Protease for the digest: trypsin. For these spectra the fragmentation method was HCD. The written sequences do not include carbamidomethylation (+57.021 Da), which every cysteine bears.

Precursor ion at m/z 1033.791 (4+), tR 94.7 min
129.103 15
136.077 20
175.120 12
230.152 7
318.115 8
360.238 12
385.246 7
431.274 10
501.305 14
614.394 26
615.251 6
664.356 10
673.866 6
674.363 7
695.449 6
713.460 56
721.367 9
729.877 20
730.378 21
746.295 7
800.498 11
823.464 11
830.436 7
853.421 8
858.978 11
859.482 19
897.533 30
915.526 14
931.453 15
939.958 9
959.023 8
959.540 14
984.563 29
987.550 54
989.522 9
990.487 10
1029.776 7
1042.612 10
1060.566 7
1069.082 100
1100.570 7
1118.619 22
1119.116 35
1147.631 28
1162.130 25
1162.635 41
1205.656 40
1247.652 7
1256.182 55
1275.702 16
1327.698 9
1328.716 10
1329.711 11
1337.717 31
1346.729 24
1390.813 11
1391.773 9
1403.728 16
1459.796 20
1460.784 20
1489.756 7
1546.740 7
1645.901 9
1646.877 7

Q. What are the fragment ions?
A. 175.120 is y1, 360.238 is y3, 431.274 is y4, 897.533 is y8, 984.563 is y9, 1147.631 is y10, 1275.702 is y11, 1346.729 is y12, 673.866 is y12++, 1459.796 is y13, 1645.901 is y15, 823.464 is y15++, 858.978 is y16++, 915.526 is y17++, 959.023 is y18++, 987.550 is y19++, 1069.082 is y20++, 1118.619 is y21++, 1162.130 is y22++, 1205.656 is y23++, 1256.182 is y24++, 1337.717 is y25++, 230.152 is b2, 501.305 is b5, 614.394 is b6, 713.460 is b7, 800.498 is b8, 1042.612 is b10, 1327.698 is b13, 664.356 is b13++, 729.877 is b14++, 1328.716 is y12-H2O, 1329.711 is y12-NH3, 1060.566 is y20-NH3++, 1247.652 is y24-NH3++, 695.449 is b7-H2O, 721.367 is b14-NH3++, 853.421 is b16-NH3++, 939.958 is b18-H2O++, 385.246 is internal ASLL, 136.077 is imm. Y, 674.363 is y12++ isotope, 730.378 is b14++ isotope, 859.482 is y16++ isotope, 1119.116 is y21++ isotope, 1162.635 is y22++ isotope

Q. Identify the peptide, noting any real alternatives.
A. TKASLLVSNQNGNMYTSSVYGSLASVLAQYSPQQLAGKR (almost certain, 99%)